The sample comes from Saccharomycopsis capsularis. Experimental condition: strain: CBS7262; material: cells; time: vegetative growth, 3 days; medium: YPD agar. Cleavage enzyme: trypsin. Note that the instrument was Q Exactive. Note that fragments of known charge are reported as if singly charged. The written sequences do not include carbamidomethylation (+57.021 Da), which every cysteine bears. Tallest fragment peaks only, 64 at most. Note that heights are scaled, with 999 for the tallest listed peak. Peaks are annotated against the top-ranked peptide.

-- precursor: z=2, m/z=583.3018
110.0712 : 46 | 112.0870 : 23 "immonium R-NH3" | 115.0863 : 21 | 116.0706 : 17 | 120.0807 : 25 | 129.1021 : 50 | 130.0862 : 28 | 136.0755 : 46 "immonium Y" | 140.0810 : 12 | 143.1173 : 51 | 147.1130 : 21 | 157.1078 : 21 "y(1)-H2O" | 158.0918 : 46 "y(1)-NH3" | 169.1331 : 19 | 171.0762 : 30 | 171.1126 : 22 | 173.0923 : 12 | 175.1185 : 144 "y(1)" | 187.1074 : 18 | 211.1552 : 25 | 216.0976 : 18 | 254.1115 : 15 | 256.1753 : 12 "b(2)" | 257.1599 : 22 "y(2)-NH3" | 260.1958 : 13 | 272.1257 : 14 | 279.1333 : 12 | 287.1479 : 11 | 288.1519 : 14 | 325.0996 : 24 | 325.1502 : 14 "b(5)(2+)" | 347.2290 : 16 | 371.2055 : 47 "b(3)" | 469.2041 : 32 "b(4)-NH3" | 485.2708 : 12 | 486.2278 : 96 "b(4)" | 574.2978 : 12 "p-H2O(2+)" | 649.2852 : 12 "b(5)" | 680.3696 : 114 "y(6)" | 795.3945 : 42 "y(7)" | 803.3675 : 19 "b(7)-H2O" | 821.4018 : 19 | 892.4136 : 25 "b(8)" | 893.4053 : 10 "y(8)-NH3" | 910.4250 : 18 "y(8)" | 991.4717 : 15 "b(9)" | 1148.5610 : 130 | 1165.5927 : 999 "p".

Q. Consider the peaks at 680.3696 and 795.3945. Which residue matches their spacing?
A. The spacing comes out at 115.0249. That corresponds to aspartate (D), residue mass 115.0269.

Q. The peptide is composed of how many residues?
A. 10 residues.

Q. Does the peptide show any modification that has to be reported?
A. Yes, report deamidation on N3.

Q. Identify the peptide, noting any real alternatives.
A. RVN[+0.9840]DYATAVR (high, 99%)

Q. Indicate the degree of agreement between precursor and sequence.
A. The theoretical value, m/z 583.3016, yields a relative error of +0.3 ppm.

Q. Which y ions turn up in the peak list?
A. y1, y6, y7 and y8.